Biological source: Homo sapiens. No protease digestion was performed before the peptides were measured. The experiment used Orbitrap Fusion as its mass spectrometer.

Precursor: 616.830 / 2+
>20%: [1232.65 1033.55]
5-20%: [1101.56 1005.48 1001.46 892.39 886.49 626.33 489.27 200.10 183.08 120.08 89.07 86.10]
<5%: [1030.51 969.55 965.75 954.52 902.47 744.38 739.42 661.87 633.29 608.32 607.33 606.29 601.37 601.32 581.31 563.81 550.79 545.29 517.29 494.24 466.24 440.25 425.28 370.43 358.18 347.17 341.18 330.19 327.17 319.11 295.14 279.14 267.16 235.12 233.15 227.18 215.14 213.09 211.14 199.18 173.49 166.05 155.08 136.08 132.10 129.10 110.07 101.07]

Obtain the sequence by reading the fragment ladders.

Precursor at m/z 616.830 and 2+, hence neutral mass 1231.645 Da.

y series, read from the C-terminus, beginning at water plus a proton (19.018):
y1 132.10: +113.08 = L/I
y2 279.14: +147.04 = M(+15.99)
y4 489.27: +210.13 = possibly L/I + P (order not shown)
y5 626.33: +137.06 = H
y6 739.42: +113.09 = L/I
y7 886.49: +147.07 = F
y8 1033.55: +147.06 = F
Gap from the last y ion to MH+: 199.10 = possibly A + Q (order not shown)

Here is the b series, read from the N-terminus and starting from a proton (1.007):
b2 200.10: +199.09 = possibly A + Q (order not shown)
b3 347.17: +147.07 = F
b4 494.24: +147.07 = F
b5 607.33: +113.09 = L/I
b6 744.38: +137.05 = H
b8 954.52: +210.14 = possibly L/I + P (order not shown)
b9 1101.56: +147.04 = M(+15.99)
MH+ less water exceeds the last b ion by 113.08, corresponding to L/I

Result: (199.09 Da)FFLH(210.14 Da)M[Oxidation]L, incomplete where a mass is shown. Leu and Ile weigh the same, so both are written L.

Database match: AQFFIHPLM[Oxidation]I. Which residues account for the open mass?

The gap of 199.09 is AQ, calculated 199.096.
The gap of 210.14 is PL, calculated 210.137.
Whole peptide: calculated 1231.642 Da, measured 1231.645.

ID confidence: very high, 99%
What each peak is: 132.10 (y1) | 279.14 (y2) | 489.27 (y4) | 626.33 (y5) | 739.42 (y6) | 886.49 (y7) | 1033.55 (y8) | 581.31 (y9++) | 200.10 (b2) | 347.17 (b3) | 494.24 (b4) | 607.33 (b5) | 744.38 (b6) | 954.52 (b8) | 1101.56 (b9) | 215.14 (y2-CH4SO) | 425.28 (y4-CH4SO) | 969.55 (y8-CH4SO) | 183.08 (b2-NH3) | 608.32 (p-NH3++) | 1232.65 (p) | 211.14 (int(PL)) | 235.12 (int(HP)) | 295.14 (int(FF)) | 358.18 (int(PLM[Oxidation])) | 545.29 (int(FFIH)) | 86.10 (L/I immonium) | 101.07 (Q immonium) | 110.07 (H immonium) | 120.08 (F immonium)